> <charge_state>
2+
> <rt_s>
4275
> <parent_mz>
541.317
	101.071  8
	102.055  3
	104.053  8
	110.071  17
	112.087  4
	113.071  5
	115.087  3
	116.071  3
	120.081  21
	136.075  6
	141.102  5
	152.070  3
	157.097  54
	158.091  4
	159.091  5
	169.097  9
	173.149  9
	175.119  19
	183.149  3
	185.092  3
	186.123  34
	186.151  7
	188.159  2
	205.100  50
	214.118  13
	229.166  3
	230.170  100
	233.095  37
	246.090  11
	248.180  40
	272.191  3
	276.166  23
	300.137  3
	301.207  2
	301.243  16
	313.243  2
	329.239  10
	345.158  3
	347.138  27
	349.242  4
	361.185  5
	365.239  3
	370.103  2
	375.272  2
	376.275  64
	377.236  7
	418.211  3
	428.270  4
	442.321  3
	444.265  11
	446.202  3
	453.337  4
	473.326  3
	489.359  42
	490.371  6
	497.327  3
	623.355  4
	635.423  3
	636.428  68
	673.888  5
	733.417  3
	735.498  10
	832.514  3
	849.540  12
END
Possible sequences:
  TMNVFLK(+229.16) (prob. 95%)
Theoretical neutral mass: 1080.6204 Da | Cleavages seen: 5 of 6 | Source protein: Complement C3 (C3, A0A8C0NYP3) | Species: Canis lupus | Neutral mass: 1080.619 Da
Peak labels: 230.170 tag ion | 636.428 y3 | 376.275 y1 | 205.100 a2 | 489.359 y2 | 233.095 b2 | 186.123 int. NV-CO | 347.138 b3 | 120.081 imm(F) | 214.118 int. NV | 849.540 y5 | 246.090 int. MN | 735.498 y4 | 104.053 imm(M) | 361.185 int. NVF | 418.211 a4 | 832.514 y5-NH3 | 446.202 b4 | 345.158 int. MNV

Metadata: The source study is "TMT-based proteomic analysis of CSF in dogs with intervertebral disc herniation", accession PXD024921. Organism: Canis lupus familiaris. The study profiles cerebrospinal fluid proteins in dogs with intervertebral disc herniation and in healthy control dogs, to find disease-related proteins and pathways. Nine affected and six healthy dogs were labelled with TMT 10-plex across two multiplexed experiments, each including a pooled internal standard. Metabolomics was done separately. Sample conditions: material: cerebrospinal fluid; multiplexed groups: intervertebral disc herniation and healthy control, with pooled internal standard. Digested with trypsin. Spectra were acquired on Q Exactive Plus.